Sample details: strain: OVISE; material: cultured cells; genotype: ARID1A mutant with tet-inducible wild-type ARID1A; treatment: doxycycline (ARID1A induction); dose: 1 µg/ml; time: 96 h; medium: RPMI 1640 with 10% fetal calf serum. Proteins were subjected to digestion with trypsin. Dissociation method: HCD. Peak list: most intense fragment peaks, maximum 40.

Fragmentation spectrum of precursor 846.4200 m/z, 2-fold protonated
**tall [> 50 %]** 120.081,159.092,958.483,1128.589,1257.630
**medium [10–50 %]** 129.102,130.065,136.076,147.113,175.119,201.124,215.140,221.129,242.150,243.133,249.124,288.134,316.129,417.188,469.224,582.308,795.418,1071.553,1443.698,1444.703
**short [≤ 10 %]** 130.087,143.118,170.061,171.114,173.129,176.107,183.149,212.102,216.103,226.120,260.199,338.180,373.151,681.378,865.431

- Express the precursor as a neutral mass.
  1690.825 Da, calculated as (m/z − 1.00728) × 2.

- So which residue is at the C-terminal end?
  That is arginine (R).

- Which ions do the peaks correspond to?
  imm F at 120.081; imm Y at 136.076; int GL-CO at 143.118; imm W at 159.092; int GL at 171.114; y1 at 175.119; a2 at 221.129; b2 at 249.124; int TW at 288.134; int WE at 316.129; y2 at 338.180; int WEG at 373.151; b3-H2O at 417.188; y3 at 469.224; y4 at 582.308; y5 at 681.378; y6 at 795.418; y7 at 958.483; y9 at 1128.589; y10 at 1257.630; y11 at 1443.698; y11 iso1 at 1444.703

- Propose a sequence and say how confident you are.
  FTWEGLYNVLMYR (confidence 99%)

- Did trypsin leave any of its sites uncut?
  It has none.

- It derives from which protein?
  Ubiquitin carboxyl-terminal hydrolase 11 (USP11, P51784), residues 626 to 638.

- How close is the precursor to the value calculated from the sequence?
  Theoretical m/z 846.4162; mass error +4.5 ppm.